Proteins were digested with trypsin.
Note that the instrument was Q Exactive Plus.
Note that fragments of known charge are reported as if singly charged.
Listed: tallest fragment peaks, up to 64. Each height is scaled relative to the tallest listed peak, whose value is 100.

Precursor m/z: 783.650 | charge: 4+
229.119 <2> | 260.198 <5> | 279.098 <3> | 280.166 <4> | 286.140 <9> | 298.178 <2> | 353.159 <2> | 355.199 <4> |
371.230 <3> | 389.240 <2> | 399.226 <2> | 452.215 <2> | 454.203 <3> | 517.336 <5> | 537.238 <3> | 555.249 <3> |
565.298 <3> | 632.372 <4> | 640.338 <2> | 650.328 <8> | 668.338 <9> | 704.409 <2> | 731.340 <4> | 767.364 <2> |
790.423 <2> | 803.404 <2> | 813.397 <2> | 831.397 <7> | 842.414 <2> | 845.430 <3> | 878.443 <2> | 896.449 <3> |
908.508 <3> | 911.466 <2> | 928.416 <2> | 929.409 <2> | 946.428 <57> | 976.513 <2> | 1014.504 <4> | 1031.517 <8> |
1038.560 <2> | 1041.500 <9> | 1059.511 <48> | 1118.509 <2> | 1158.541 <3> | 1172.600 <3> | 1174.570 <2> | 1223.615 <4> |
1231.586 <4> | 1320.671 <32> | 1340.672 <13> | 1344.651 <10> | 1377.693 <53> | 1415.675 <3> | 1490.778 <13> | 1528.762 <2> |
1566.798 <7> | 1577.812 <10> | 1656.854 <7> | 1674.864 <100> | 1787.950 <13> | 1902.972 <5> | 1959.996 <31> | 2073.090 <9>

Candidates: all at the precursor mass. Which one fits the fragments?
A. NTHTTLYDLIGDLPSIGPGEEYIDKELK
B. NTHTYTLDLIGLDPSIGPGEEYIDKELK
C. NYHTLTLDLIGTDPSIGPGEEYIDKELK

Selected: A, NTHTTLYDLIGDLPSIGPGEEYIDKELK. Number of matched b and y ions: 23 for A, 20 for B and 11 for C.

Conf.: very high, 99%
Interpreted peaks: y15 1674.86 | b8 946.43 | y12 1377.69 | b9 1059.51 | y11 1320.67 | y18 1960.00 | y16 1787.95 | y13 1490.78 | b12 1344.65 | y14 1577.81 | b6 668.34 | y19 2073.09 | internal IGD 286.14 | b9-H2O 1041.50 | b6-H2O 650.33 | a9 1031.52 | y15-H2O 1656.85 | b7 831.40 | y4 517.34 | y17 1902.97 | y2 260.20 | internal LPS-H2O 280.17 | y10 1223.62 | internal PSIG 355.20 | y7 908.51 | internal YD 279.10 | b5 555.25 | b10 1172.60 | b4 454.20 | y3-H2O 371.23 | b5-H2O 537.24 | internal DLIG 399.23 | a6 640.34 | b8-NH3 929.41 | b7-H2O 813.40 | b8-H2O 928.42 | internal LPS 298.18 | internal DL 229.12 | b3 353.16 | y3 389.24 | a7 803.40